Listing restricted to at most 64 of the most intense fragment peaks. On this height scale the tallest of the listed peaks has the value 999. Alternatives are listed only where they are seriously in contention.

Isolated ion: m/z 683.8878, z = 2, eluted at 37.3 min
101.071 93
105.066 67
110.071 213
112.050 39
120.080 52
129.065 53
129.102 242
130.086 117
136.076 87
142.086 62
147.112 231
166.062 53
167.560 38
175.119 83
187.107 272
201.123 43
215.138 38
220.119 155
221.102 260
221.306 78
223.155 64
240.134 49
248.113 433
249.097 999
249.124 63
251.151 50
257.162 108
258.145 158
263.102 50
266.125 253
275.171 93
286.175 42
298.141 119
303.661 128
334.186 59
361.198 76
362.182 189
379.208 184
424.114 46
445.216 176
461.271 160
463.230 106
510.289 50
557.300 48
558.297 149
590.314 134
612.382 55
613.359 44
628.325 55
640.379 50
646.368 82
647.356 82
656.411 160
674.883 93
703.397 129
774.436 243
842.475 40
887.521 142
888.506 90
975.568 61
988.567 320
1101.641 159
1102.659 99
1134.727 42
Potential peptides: {"QHITLALEK[+58.0055]QK": 0.75}
Annotation: 249.097 -> b2-NH3; 248.113 -> b2-H2O; 988.567 -> y8; 266.125 -> b2; 774.436 -> y6; 129.102 -> y1-H2O; 147.112 -> y1; 110.071 -> immonium H; 362.182 -> b3-NH3; 379.208 -> b3; 461.271 -> y3; 1101.641 -> y9; 258.145 -> y2-NH3; 887.521 -> y7; 590.314 -> y4; 703.397 -> y5; 130.086 -> y1-NH3; 257.162 -> y2-H2O; 463.230 -> b4-NH3; 674.883 -> p-H2O²⁺; 101.071 -> a1; 275.171 -> y2; 647.356 -> b6-NH3; 646.368 -> b6-H2O; 361.198 -> b3-H2O; 223.155 -> internal HI-CO; 251.151 -> internal HI; 286.175 -> internal TLA; 215.138 -> internal IT

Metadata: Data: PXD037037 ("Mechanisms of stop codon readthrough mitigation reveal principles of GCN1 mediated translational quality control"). Species in the dataset: Caenorhabditis elegans and Homo sapiens. Digestion: trypsin. Acquired on Q Exactive HF with HCD.